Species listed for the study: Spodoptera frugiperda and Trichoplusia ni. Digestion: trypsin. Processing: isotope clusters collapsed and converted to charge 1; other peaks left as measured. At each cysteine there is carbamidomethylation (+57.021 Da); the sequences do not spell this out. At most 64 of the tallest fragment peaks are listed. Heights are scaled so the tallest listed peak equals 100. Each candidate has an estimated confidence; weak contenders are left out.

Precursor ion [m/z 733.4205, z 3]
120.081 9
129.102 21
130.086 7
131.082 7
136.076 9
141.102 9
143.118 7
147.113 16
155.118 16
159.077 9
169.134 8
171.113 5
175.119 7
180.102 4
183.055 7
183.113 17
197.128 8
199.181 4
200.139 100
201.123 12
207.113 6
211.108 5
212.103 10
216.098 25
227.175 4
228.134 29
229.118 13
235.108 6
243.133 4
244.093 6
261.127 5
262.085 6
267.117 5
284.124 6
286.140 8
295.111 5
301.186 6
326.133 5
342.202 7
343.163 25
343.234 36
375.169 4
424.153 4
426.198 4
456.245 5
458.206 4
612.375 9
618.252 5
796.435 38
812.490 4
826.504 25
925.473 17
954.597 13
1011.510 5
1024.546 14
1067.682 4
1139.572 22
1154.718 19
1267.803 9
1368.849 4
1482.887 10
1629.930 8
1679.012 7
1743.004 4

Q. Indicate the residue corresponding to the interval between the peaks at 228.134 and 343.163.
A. The spacing of 115.029 matches aspartate (D), whose residue mass is 115.027.

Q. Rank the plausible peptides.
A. NIDILM[Oxidation]NTISIKPTATLPVK (confidence 0.99)

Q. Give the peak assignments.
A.
129.102 → y1-H2O
130.086 → y1-NH3
147.113 → y1
169.134 → int. PV-CO
183.113 → int. IS-H2O
197.128 → int. PV
199.181 → int. IL-CO
200.139 → a2
201.123 → int. IS
211.108 → b2-NH3
216.098 → int. NT
227.175 → int. IL
228.134 → b2
229.118 → int. ID
261.127 → int. LM[Oxidation]
262.085 → int. M[Oxidation]N
326.133 → b3-NH3
342.202 → int. IDI
343.163 → b3
343.234 → y3
375.169 → int. LM[Oxidation]N
456.245 → b4
826.504 → y8
954.597 → y9
1067.682 → y10
1154.718 → y11
1267.803 → y12
1368.849 → y13
1482.887 → y14
1629.930 → y15
1679.012 → y16-CH4SO
1743.004 → y16

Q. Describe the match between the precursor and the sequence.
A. By calculation the m/z is 733.4203, which means an error of +0.2 ppm.